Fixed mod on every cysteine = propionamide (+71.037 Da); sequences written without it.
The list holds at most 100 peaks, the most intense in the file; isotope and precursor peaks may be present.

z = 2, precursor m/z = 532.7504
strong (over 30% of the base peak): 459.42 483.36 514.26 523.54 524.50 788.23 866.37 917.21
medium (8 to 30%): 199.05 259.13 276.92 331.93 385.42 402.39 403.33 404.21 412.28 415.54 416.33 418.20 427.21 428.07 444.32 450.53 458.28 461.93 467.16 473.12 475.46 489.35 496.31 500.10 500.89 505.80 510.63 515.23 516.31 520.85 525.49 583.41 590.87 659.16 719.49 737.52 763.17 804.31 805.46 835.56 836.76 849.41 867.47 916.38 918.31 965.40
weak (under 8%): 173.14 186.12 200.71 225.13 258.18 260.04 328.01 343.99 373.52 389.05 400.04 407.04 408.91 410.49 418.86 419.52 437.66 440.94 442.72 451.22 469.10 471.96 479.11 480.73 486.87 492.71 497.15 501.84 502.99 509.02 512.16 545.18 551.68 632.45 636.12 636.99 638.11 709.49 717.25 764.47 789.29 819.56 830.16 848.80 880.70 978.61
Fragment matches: 199.05 = b2, 276.92 = y2, 328.01 = b3, 459.42 = b8 2+, 461.93 = y4, 483.36 = y8 2+, 523.54 = p-H2O 2+, 717.25 = b6, 788.23 = b7, 789.29 = b7 isotope, 866.37 = y7, 867.47 = y7 isotope, 917.21 = b8, 918.31 = b8 isotope, 965.40 = y8
Top hit: VVEKM(ox)NAEE
Match confidence: secure
Alternative assignments: none close
Theoretical neutral mass: 1063.4856 Da
Share of listed intensity explained: 35%
Cleavages seen: 7 of 8
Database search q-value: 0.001
Protein's organism: Eubacterium maltosivorans

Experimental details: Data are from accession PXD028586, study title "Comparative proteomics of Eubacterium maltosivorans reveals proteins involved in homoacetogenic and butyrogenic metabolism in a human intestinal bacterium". Material from Eubacterium maltosivorans was analysed. Recorded for this sample: material: cells; time: late exponential phase. The proteins underwent trypsin digestion. Instrument used: LTQ Orbitrap. Fragmentation used: CID. Fragment tolerance: 0.5 m/z.